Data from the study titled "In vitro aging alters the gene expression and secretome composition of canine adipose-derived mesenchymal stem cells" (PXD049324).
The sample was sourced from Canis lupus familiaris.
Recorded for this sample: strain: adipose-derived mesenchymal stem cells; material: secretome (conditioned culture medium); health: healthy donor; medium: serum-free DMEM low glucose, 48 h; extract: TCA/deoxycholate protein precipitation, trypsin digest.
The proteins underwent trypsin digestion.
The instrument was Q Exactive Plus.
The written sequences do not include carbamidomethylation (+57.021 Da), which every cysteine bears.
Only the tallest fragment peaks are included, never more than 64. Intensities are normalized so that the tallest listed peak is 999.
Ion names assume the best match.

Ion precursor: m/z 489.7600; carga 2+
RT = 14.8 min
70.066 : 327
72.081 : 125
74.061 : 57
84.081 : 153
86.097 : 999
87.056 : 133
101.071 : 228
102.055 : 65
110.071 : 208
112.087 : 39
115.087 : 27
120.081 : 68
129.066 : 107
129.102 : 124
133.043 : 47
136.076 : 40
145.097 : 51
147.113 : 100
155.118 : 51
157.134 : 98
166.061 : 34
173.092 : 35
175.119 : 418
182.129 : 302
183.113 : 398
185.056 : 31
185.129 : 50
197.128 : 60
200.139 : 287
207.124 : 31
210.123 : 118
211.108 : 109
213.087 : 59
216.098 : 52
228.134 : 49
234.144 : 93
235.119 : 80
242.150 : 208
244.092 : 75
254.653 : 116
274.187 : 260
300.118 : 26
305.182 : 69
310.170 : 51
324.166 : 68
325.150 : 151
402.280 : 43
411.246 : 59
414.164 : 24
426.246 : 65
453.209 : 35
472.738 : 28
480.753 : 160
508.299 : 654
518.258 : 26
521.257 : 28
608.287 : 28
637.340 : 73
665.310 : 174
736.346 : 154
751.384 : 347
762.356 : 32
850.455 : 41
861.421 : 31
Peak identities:
175.119	y1 +R
274.187	y2 +V
411.246	y3 +H
508.299	y4 +P
254.653	y4^2
637.340	y5 +E
751.384	y6 +N
850.455	y7 +V
228.134	b2 +QV
310.170	y5-H2O^2
210.123	b2-H2O
211.108	b2-NH3
324.166	b3-H2O
325.150	b3-NH3
453.209	b4-H2O
101.071	a1
200.139	a2
480.753	prec-H2O^2
207.124	int(PH-CO)
216.098	int(NE-CO)
235.119	int(PH)
244.092	int(NE)
70.066	immonium P
72.081	immonium V
87.056	immonium N
102.055	immonium E
110.071	immonium H
112.087	immonium R-NH3
Interpretation: QVNEPHVR (prob. 0.99)
Formula: C41H67N15O13; Intensity explained: 53%; Bond coverage: 7 of 7; From protein: Collagen alpha-1(VI) chain (COL6A1, A0A8C0Z1U8); Residues: 975-982; Taxon: Canis lupus; Residues the ladder does not order: none